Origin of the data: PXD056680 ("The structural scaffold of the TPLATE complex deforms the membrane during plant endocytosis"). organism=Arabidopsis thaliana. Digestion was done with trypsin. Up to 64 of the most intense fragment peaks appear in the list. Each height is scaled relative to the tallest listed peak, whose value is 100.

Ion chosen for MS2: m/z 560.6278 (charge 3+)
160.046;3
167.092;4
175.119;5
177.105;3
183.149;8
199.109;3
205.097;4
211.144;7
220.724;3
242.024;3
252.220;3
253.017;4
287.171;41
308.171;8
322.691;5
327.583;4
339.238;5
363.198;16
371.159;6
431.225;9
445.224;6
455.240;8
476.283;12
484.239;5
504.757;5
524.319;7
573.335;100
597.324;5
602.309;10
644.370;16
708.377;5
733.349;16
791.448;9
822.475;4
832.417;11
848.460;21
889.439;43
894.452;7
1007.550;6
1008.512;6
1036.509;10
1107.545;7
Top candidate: LH(cam)FFMVGFAPLTSR (confidence 0.40); else (cam)-LHFFMVGFAPLTSR (confidence 0.35)
Fragment matches for the first candidate: y1 at 175.119; int PL-28 at 183.149; int GF at 205.097; int PL at 211.144; y5(2+) at 287.171; b2 at 308.171; y6(2+) at 322.691; y3 at 363.198; b7(2+) at 445.224; b3 at 455.240; y4 at 476.283; y5 at 573.335; b4 at 602.309; y6 at 644.370; b5 at 733.349; y7 at 791.448; b6 at 832.417; y8 at 848.460; b7 at 889.439; a8 at 1008.512; b8 at 1036.509; b9 at 1107.545